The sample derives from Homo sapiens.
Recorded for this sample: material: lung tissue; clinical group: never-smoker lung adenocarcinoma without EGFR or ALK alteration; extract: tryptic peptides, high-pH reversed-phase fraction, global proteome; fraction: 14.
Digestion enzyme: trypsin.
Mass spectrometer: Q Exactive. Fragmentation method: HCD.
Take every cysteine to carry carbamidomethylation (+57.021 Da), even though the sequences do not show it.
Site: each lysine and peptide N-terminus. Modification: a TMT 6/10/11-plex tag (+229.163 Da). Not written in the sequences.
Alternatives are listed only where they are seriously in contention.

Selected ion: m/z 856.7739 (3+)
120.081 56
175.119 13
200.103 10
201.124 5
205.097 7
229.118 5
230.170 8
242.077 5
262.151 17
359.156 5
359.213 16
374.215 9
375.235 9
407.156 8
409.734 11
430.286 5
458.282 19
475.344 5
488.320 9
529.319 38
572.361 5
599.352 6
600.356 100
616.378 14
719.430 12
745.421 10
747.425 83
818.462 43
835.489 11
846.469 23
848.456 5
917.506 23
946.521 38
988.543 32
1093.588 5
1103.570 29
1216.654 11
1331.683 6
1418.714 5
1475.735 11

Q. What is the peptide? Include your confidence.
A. {"EVAAFAQFGSDLDAATQ[Deamidated]QLLSR": 0.98}

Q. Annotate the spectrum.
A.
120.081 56 immonium F
175.119 13 y1
200.103 10 internal AQ
201.124 5 internal LS
205.097 7 internal FG
229.118 5 internal DL
230.170 8 cleaved tag
242.077 5 ?
262.151 17 y2
359.156 5 internal TQ[Deamidated]Q
359.213 16 b1
374.215 9 ?
375.235 9 y3
407.156 8 internal FGSD
409.734 11 ?
430.286 5 a2
458.282 19 b2
475.344 5 ?
488.320 9 y4
529.319 38 b3
572.361 5 a4
599.352 6 y5-NH3
600.356 100 b4
616.378 14 y5
719.430 12 a5
745.421 10 y6
747.425 83 b5
818.462 43 b6
835.489 11 ?
846.469 23 y7
848.456 5 ?
917.506 23 y8
946.521 38 b7
988.543 32 y9
1093.588 5 b8
1103.570 29 y10
1216.654 11 y11
1331.683 6 y12
1418.714 5 y13
1475.735 11 y14

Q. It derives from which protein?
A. ATP synthase F(1) complex subunit alpha, mitochondrial (ATP5F1A, P25705), residues 442 to 463.

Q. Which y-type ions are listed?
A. y1, y2, y3, y4, y5, y6, y7, y8, y9, y10, y11, y12, y13 and y14.

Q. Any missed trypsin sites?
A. Missed sites: 0.